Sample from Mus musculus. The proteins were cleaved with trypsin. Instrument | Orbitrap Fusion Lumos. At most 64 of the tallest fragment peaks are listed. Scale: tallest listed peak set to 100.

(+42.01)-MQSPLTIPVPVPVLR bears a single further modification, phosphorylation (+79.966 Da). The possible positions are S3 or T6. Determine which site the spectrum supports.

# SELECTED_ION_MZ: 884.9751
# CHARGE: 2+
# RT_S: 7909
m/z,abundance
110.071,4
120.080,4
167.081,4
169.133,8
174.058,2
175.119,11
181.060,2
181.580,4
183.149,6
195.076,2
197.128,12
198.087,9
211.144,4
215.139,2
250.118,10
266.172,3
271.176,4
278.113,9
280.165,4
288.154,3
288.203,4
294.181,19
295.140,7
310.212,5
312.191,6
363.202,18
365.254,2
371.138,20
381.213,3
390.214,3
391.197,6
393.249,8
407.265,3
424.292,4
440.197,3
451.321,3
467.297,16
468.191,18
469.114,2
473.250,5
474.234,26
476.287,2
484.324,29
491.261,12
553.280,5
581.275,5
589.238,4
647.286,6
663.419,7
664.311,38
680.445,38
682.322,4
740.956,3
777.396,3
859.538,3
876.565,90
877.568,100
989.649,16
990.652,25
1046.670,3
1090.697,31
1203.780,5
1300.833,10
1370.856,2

The observation of y10 at 1090.697, y11 at 1203.780 and y12 at 1300.833 is consistent with S3 and inconsistent with T6. The residue carrying it is S3: (+42.01)-MQS(+79.97)PLTIPVPVPVLR.

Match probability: 99%
Peak annotations:
175.119	y1
288.203	y2
484.324	y4
680.445	y6
876.565	y8
989.649	y9
1090.697	y10
1203.780	y11
1300.833	y12
174.058	b1
469.114	b3
271.176	y2-NH3
467.297	y4-NH3
663.419	y6-NH3
859.538	y8-NH3
371.138	b3-H3PO4
468.191	b4-H3PO4
581.275	b5-H3PO4
682.322	b6-H3PO4
169.133	int. PV-CO
183.149	int. PL-CO
197.128	int. PV
211.144	int. PL
215.139	int. LT
294.181	int. PVP
310.212	int. IPV
312.191	int. PLT
393.249	int. PVPV
407.265	int. IPVP
877.568	y8 iso1